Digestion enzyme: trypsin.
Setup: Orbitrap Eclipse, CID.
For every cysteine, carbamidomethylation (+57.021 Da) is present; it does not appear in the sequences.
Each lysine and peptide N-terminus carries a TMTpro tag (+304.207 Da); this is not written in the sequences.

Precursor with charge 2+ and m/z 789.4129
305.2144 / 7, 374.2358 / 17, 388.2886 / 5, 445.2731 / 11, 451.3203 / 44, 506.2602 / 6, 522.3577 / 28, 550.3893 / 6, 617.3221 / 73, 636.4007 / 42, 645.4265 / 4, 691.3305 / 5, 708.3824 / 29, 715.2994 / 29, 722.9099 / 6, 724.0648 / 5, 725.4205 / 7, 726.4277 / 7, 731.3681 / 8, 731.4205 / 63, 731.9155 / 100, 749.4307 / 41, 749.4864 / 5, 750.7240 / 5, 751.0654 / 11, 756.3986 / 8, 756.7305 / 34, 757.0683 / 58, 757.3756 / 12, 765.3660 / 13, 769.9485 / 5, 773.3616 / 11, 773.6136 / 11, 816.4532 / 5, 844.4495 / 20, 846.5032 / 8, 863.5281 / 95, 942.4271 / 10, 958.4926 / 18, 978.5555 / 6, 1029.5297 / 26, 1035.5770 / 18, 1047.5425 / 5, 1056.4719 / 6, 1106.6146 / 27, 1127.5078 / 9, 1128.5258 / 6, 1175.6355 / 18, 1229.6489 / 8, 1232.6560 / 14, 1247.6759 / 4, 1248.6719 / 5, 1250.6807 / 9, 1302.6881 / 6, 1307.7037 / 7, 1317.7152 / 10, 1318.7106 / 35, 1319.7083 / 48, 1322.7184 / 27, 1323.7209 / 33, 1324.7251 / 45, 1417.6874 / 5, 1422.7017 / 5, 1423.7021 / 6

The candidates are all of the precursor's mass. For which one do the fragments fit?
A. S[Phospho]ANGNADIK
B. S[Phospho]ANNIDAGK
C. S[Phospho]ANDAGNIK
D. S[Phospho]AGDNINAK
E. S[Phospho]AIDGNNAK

Candidate D: S[Phospho]AGDNINAK. Matches (b and y ions) = 4 for A, 4 for B, 4 for C, 12 for D and 8 for E.

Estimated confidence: 99%
Explained peaks:
451.32: y1
522.36: y2
636.40: y3
749.49: y4
863.53: y5
978.56: y6
1035.58: y7
1106.61: y8
715.30: b4
942.43: b6
1056.47: b7
1127.51: b8
846.50: y5-NH3
445.27: b2-H3PO4
617.32: b4-H3PO4
731.37: b5-H3PO4
844.45: b6-H3PO4
958.49: b7-H3PO4
1029.53: b8-H3PO4
305.21: whole tag